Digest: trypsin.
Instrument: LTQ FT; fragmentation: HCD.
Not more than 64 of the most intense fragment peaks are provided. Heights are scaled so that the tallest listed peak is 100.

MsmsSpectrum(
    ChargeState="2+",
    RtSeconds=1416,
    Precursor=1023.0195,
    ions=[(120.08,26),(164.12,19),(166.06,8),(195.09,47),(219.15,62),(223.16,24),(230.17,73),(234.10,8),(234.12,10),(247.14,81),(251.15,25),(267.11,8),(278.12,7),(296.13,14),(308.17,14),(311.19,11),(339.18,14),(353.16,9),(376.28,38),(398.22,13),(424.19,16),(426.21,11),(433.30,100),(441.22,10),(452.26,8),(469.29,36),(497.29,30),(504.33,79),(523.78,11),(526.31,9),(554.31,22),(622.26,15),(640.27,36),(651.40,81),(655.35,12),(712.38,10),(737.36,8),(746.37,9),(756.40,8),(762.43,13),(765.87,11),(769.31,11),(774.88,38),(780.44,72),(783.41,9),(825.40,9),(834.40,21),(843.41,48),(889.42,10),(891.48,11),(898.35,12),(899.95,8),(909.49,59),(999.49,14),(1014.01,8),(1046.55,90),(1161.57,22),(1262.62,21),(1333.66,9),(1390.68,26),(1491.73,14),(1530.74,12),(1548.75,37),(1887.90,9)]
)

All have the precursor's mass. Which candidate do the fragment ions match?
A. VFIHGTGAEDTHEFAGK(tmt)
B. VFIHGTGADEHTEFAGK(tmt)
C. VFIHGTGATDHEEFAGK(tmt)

Chosen: C (VFIHGTGATDHEEFAGK(tmt)). A count of matched b and y ions gives 20 for A, 20 for B and 24 for C.

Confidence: 0.99
Peak assignments:
y2+	433.30
y7+	1046.55
y4+	651.40
b2+	247.14
y3+	504.33
intact tag	230.17
y5+	780.44
a2+	219.15
y6+	909.49
y14++	843.41
internal-HG	195.09
y13++	774.88
y1+	376.28
y13+	1548.75
a4+	469.29
b4+	497.29
Imm-F	120.08
y11+	1390.68
internal-IH	251.15
internal-IH-CO	223.16
b5+	554.31
y8+	1161.57
y9+	1262.62
y14-H2O++	834.40
internal-HGT	296.13
b10+	999.49
internal-IHG	308.17
y12+	1491.73
y5-H2O+	762.43
internal-FIH	398.22
y13-H2O+	1530.74
b6+	655.35
y13-H2O++	765.87
y6-H2O+	891.48
b7+	712.38
a5+	526.31
b8+	783.41
internal-HGTG	353.16
y12++	746.37
y10+	1333.66
precursor-H2O++	1014.01
y12-H2O++	737.36
internal-HE	267.11
y15++	899.95
internal-HGT-H2O	278.12